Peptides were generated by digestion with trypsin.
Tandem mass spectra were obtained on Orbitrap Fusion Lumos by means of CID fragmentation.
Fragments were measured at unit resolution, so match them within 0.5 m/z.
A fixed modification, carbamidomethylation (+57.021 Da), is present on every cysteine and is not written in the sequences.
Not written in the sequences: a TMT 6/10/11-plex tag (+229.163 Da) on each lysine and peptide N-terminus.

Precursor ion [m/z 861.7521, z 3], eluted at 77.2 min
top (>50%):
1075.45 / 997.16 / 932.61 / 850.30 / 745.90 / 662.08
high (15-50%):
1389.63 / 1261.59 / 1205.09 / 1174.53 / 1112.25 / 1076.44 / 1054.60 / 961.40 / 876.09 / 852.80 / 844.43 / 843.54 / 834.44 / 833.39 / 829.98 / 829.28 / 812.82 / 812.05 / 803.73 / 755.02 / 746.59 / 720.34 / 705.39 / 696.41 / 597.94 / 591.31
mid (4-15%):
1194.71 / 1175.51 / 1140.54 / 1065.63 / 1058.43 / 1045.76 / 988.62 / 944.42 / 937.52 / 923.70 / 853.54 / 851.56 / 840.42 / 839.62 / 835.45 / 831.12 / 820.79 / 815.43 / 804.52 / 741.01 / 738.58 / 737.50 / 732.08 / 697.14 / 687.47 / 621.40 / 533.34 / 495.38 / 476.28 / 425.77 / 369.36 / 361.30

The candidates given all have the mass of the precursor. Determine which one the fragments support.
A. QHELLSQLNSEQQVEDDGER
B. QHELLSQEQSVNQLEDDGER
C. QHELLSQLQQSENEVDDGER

B, sequence QHELLSQEQSVNQLEDDGER. Matches (b and y ions) = 21 for A, 32 for B and 17 for C.

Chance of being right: 0.98
Annotation: {"y3": 361.30, "b4++": 369.36, "b5++": 425.77, "y4": 476.28, "b2": 495.38, "b7++": 533.34, "y5": 591.31, "b8++": 597.94, "b9++": 662.08, "b10-H2O++": 696.41, "b10++": 705.39, "y6": 720.34, "b4": 737.50, "b4 isotope": 738.58, "b11-H2O++": 745.90, "b11++": 755.02, "b12++": 812.05, "y7": 833.39, "y7 isotope": 834.44, "b13++": 876.09, "b14-H2O++ or y16++": 923.70, "b14++": 932.61, "b6": 937.52, "y8-NH3": 944.42, "y8": 961.40, "b15++": 997.16, "b16-H2O++": 1045.76, "b16++": 1054.60, "y9-NH3": 1058.43, "b7": 1065.63, "y9": 1075.45, "y9 isotope": 1076.44, "b17++": 1112.25, "b18++": 1140.54, "y10": 1174.53, "y10 isotope": 1175.51, "b8": 1194.71, "b19++": 1205.09, "y11": 1261.59, "y12": 1389.63}